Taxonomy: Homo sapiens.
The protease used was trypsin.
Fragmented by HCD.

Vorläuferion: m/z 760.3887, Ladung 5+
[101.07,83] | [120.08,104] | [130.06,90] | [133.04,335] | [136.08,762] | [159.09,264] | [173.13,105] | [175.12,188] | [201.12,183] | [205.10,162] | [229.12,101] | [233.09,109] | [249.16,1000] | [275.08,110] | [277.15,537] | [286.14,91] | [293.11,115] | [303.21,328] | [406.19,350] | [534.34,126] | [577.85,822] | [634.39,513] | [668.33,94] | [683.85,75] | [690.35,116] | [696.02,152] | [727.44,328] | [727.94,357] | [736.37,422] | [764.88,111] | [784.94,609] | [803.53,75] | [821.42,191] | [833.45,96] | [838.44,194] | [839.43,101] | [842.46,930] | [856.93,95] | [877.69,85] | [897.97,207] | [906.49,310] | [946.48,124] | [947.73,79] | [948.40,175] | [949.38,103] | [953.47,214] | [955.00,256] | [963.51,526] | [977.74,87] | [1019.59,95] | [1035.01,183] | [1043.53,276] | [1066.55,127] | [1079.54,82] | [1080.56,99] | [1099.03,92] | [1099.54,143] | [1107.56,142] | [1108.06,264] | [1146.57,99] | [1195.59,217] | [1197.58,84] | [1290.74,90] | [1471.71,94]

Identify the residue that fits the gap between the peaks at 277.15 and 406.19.
The gap amounts to 129.04; the matching residue is glutamate (E) at residue mass 129.04.

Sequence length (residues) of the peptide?
33 residues.

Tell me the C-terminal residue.
R = arginine.

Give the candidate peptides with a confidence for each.
LYELDGLREGPIDLGAC(+57.02)NQDDWISAVRPVIEKR
ID confidence: near certain

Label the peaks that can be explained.
mz,ion
175.12,y1
303.21,y2
534.34,y9++
577.85,y10++
634.39,y11++
727.44,y12++
784.94,y13++
842.46,y14++
906.49,y15++
963.51,y16++
1043.53,y17++
696.02,y17+++
1107.56,y19++
277.15,b2
406.19,b3
1146.57,b10
736.37,b13++
821.42,b15++
856.93,b16++
833.45,y14-H2O++
897.97,y15-NH3++
955.00,y16-NH3++
1035.01,y17-NH3++
1099.03,y19-NH3++
249.16,a2
173.13,int IS-CO
201.12,int IS
229.12,int LD
275.08,int C(+57.02)N
286.14,int LDG
293.11,int YE
101.07,imm Q
133.04,imm C(cam)
136.08,imm Y
159.09,imm W
727.94,y12++ isotope
1108.06,y19++ isotope

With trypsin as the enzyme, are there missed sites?
2 left uncut: after R8 and K32.

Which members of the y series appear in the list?
y1, y2, y9, y10, y11, y12, y13, y14, y15, y16, y17 and y19.